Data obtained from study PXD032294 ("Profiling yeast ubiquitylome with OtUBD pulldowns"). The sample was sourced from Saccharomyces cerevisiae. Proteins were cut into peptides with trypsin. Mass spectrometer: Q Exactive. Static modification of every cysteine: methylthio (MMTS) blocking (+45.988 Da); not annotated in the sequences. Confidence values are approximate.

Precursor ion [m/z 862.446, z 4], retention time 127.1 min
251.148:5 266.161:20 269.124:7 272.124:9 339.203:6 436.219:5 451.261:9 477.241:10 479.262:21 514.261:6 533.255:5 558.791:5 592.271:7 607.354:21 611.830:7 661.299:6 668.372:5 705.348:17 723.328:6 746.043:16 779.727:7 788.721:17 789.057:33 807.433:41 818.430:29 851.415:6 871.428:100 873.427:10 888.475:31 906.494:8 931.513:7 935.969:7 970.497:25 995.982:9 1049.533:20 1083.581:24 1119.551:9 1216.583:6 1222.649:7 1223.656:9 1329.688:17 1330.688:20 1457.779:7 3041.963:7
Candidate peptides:
1. DLLHKPEYYGIKPEWIDHEIVPIM[+15.9949]HTEK, probability 0.90
Modifications: oxidation on M24
Chemical formula: C160H240N38O45S
Monoisotopic mass: 3445.7380 Da
From protein: Leucine--tRNA ligase, cytoplasmic (CDC60, P26637)
Ion assignments:
251.148 5 int. LH
266.161 20 int. HK
269.124 7 unassigned
272.124 9 unassigned
339.203 6 unassigned
436.219 5 y7(2+)
451.261 9 a4
477.241 10 y8-NH3(2+)
479.262 21 b4
514.261 6 y4
533.255 5 unassigned
558.791 5 unassigned
592.271 7 unassigned
607.354 21 b5
611.830 7 unassigned
661.299 6 y5
668.372 5 unassigned
705.348 17 unassigned
723.328 6 int. PEYYGI
746.043 16 unassigned
779.727 7 unassigned
788.721 17 b19(3+)
789.057 33 b19(3+) isotope
807.433 41 y7-CH4SO
818.430 29 unassigned
851.415 6 unassigned
871.428 100 y7
873.427 10 y14-H2O(2+)
888.475 31 unassigned
906.494 8 unassigned
931.513 7 unassigned
935.969 7 unassigned
970.497 25 y8
995.982 9 unassigned
1049.533 20 b17(2+)
1083.581 24 y9
1119.551 9 unassigned
1216.583 6 b10
1222.649 7 unassigned
1223.656 9 unassigned
1329.688 17 b11
1330.688 20 b11 isotope
1457.779 7 b12
3041.963 7 unassigned